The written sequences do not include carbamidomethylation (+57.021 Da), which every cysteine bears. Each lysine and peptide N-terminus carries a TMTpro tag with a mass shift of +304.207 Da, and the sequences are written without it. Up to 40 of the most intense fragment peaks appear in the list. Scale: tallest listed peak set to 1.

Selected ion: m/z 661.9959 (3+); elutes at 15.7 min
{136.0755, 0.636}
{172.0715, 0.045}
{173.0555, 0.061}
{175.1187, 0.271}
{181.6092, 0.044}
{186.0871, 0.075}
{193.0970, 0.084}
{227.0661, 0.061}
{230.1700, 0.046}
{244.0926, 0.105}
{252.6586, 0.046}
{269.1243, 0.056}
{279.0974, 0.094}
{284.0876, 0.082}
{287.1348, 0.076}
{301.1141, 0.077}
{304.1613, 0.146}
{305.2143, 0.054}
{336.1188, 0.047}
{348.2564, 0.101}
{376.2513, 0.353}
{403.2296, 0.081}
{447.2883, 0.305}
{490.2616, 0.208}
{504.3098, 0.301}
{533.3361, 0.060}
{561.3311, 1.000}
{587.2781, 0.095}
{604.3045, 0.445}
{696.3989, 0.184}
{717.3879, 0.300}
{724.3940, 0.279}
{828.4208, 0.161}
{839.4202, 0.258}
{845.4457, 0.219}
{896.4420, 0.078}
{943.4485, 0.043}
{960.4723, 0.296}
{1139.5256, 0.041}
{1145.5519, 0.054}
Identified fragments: y1 +R at 175.12; y2 +E at 304.16; y3 +V at 403.23; y4 +S at 490.26; y5 +N at 604.30; y6 +L at 717.39; y7 +Q at 845.45; y8 +D at 960.47; y10 +GQ at 1145.55; b1 +A at 376.25; b2 +A at 447.29; b3 +G at 504.31; b4 +G at 561.33; b5 +Y at 724.39; b6 +D at 839.42; b7 +G at 896.44; b9 +QD at 1139.53; y2-NH3 at 287.13; y5-NH3 at 587.28; y7-NH3 at 828.42; y8-NH3 at 943.45; a1 at 348.26; a4 at 533.34; a5 at 696.40; int(DG) at 173.06; int(GQ) at 186.09; int(QD) at 244.09; int(YD) at 279.10; int(DGQ) at 301.11; int(GYD) at 336.12; immonium Y at 136.08; whole tag at 305.21
Peptide: AAGGYDGQDQLNSVER (near certain, 99%)
Elemental formula: C76[13C]7H131N23[15N]2O31 | Calculated mass: 1982.9618 Da | Cleavages seen: 15 of 15 | Species: Homo sapiens | Observed mass: 1982.966 Da | Peptide ends: one end was not made by the enzyme

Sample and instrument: The biological source of the sample is Homo sapiens. Experimental condition: material: Merkel cell carcinoma cells. Digest: trypsin. MS/MS on Orbitrap Eclipse, fragmentation by HCD.